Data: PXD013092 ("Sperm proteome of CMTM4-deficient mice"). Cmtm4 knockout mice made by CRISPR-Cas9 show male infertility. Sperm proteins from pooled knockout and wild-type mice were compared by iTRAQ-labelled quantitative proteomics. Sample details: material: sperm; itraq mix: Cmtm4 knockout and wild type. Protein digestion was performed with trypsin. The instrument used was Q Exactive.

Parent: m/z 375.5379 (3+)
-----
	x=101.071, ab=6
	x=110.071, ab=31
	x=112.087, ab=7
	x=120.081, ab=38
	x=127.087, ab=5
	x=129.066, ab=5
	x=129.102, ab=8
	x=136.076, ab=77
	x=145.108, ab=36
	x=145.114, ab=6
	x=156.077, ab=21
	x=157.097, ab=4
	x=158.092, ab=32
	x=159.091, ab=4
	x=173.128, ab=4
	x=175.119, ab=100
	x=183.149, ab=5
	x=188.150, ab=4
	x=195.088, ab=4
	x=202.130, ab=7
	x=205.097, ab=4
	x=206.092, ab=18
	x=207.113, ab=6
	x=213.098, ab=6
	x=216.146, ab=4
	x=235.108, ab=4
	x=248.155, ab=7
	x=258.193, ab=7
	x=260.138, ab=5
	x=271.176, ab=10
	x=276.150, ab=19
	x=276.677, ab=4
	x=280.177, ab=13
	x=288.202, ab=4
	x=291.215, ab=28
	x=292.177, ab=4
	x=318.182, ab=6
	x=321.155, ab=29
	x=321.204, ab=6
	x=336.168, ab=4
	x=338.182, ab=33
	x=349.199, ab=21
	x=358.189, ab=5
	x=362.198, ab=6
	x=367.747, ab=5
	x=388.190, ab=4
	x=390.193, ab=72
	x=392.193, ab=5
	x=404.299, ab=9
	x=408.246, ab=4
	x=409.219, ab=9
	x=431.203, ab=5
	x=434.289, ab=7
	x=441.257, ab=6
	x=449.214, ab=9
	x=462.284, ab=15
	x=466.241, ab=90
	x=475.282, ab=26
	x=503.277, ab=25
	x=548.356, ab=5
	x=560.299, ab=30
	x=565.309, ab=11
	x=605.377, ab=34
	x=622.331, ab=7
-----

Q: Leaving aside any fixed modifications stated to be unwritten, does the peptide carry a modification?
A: Yes, report an iTRAQ 4-plex tag on the N-terminus.

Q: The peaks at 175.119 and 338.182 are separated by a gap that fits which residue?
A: Measured gap 163.063 versus residue mass 163.063: a match to tyrosine (Y).

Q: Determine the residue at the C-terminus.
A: That is arginine (R).

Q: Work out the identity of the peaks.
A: y1 at 175.119, y2 at 338.182, y3 at 409.219, y4 at 466.241, y5 at 565.309, y6 at 622.331, b1 at 276.150, b2 at 390.193, b3 at 503.277, b4 at 560.299, y1-NH3 at 158.092, y2-NH3 at 321.155, y3-NH3 at 392.193, y4-NH3 at 449.214, a1 at 248.155, a2 at 362.198, a3 at 475.282, internal-GA-CO at 101.071, internal-GA at 129.066, internal-GV-CO at 129.102, internal-GV at 157.097, internal-AY-CO at 207.113, internal-AY at 235.108, immonium R-NH3 at 112.087, immonium Y at 136.076, tag ion at 145.108

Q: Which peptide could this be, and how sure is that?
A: [iTRAQ4plex]-MNLGVGAYR
Confidence in the match: 0.99
Runners-up: n/a

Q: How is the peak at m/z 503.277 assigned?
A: The peak at m/z 503.277 is b3: the first 3 residues (MNL), charge 1+.

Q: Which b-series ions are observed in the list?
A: b1, b2, b3 and b4.

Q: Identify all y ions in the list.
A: y1, y2, y3, y4, y5 and y6.